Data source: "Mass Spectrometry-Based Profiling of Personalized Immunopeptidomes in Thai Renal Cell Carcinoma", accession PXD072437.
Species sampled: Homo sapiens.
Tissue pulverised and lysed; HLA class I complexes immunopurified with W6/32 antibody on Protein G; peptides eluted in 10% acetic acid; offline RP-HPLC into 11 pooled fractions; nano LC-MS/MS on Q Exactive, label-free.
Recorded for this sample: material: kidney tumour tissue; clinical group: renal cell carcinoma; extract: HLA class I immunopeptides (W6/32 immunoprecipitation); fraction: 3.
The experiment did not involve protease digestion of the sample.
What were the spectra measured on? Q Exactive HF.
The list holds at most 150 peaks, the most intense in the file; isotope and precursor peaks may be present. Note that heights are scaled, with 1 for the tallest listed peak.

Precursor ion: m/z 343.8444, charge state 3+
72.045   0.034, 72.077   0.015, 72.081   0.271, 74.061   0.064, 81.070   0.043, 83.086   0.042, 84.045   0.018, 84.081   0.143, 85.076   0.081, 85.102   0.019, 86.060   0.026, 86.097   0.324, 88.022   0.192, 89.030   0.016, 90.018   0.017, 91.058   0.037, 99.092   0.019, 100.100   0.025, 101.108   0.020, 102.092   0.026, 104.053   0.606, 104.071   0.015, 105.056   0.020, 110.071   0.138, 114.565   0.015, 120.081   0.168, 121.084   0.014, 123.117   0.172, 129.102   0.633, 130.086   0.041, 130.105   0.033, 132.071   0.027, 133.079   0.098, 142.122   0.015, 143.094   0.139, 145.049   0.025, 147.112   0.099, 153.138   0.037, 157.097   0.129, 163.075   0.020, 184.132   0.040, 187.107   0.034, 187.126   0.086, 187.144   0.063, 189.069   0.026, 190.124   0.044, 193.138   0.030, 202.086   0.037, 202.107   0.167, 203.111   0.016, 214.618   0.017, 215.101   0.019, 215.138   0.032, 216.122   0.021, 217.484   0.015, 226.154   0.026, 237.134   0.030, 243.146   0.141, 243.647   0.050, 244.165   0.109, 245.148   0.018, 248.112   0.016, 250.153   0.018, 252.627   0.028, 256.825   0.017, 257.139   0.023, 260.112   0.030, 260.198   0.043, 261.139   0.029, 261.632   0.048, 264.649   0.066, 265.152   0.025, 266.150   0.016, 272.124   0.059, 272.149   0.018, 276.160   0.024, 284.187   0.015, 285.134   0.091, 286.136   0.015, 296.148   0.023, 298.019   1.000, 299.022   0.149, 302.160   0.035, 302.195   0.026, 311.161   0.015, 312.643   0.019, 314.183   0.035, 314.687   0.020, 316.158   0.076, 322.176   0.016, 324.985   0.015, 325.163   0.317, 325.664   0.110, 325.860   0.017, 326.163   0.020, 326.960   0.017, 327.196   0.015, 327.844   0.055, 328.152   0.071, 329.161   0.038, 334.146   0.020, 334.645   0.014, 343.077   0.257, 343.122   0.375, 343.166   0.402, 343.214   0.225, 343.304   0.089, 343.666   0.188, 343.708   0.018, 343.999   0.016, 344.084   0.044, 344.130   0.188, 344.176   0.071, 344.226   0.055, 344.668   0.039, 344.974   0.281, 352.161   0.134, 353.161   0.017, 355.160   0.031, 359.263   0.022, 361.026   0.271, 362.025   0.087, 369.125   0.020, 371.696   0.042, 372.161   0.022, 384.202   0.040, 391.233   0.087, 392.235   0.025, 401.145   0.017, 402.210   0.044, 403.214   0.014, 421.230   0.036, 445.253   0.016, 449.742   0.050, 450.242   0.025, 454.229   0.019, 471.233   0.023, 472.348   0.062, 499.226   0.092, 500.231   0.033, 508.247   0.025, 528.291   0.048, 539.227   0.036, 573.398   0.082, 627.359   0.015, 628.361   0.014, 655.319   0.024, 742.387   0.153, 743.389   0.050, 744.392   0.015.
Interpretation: MGVDVHFPK
ID confidence: confident
Modifications: none
Formula: C47H72N12O12S
Monoisotopic mass: 1028.5113 Da
Precursor mass error: +0.0 ppm
Matched intensity: 30%
Bond coverage: 8 of 8
Residues whose order the peaks leave open: none
Peaks accounted for:
ion	m/z
y1	147.112
y1++	74.061
y2	244.165
y3	391.233
y4	528.291
y4++	264.649
y5	627.359
y5++	314.183
y6	742.387
y6++	371.696
y7++	421.230
y8++	449.742
b2	189.069
y1-H2O	129.102
y1-NH3	130.086
y2-H2O	226.154
int GVD	272.124
int DVH	352.161
int VHF	384.202
int DVHF	499.226
imm V	72.081
imm K-NH3	84.081
imm K	101.108
imm M	104.053
imm H	110.071
imm F	120.081
imm M M+1	105.056
imm F M+1	121.084
y1-H2O M+1	130.105
y4++ M+1	265.152
y5++ M+1	314.687
int DVH M+1	353.161
y3 M+1	392.235
y8++ M+1	450.242
int DVHF M+1	500.231
y6 M+1	743.389
y6 M+2	744.392